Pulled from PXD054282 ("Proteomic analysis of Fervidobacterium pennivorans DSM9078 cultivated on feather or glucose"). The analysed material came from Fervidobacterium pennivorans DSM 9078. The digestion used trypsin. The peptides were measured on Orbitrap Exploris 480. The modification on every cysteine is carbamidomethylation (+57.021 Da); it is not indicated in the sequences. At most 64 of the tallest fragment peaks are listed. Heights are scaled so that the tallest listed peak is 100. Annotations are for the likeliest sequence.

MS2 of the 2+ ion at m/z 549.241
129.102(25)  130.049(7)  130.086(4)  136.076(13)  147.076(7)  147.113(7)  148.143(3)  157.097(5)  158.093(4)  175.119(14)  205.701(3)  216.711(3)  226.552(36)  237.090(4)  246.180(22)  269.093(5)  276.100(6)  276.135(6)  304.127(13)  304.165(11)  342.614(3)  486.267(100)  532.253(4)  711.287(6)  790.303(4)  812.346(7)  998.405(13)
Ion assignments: 175.119: y1 +R; 304.165: y2 +E; 711.287: y5 +YED; 812.346: y6 +T; 998.405: y8 +GE; 157.097: b2 +VG; 158.093: y1-NH3; 129.102: a2; 136.076: immonium Y
First choice: VGETYEDER
Confidence in the match: 99%
Next best: none
Molecular formula: C45H68N12O20
Theoretical neutral mass: 1096.4673 Da
Explained intensity: 29%
Bond coverage: 6 of 8
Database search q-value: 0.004
Organism: Fervidobacterium pennivorans
Residues whose order the peaks leave open: Y5-D7